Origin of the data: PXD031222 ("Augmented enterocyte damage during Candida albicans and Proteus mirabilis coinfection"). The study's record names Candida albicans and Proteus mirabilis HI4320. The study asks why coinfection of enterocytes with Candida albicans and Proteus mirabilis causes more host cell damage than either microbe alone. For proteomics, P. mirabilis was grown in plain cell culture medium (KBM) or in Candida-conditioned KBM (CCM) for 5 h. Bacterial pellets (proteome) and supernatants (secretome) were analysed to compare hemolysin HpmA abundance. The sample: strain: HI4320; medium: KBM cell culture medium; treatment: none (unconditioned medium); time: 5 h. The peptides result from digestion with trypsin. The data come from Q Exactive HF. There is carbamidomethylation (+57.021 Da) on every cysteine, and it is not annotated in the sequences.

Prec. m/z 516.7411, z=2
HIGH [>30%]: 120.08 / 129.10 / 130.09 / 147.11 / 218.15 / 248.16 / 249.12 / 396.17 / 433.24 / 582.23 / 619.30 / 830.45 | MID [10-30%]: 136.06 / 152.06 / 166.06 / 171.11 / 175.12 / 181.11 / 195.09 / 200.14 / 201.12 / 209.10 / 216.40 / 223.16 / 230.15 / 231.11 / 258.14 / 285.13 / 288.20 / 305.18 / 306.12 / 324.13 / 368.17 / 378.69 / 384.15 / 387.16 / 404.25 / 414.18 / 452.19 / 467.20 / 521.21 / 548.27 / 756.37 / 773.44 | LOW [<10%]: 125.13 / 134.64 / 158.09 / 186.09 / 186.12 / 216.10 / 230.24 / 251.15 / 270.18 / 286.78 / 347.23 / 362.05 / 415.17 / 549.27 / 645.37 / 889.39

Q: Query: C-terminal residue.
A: The residue is lysine (K).

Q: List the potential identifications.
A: EFHADAGSAK [almost certain, 99%]

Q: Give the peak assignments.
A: 120.08 -> immonium F, 129.10 -> y1-H2O, 130.09 -> y1-NH3, 147.11 -> y1, 181.11 -> internal-HA-CO, 200.14 -> y2-H2O, 201.12 -> y2-NH3, 209.10 -> internal-HA, 216.10 -> internal-AGS, 218.15 -> y2, 249.12 -> a2, 285.13 -> internal-FH, 305.18 -> y3, 324.13 -> internal-HAD, 378.69 -> y8 2+, 396.17 -> b3-H2O, 414.18 -> b3, 433.24 -> y5, 467.20 -> b4-H2O, 548.27 -> y6, 582.23 -> b5-H2O, 619.30 -> y7, 756.37 -> y8

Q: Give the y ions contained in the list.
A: y1, y2, y3, y5, y6, y7 and y8.

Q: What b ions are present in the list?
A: b3.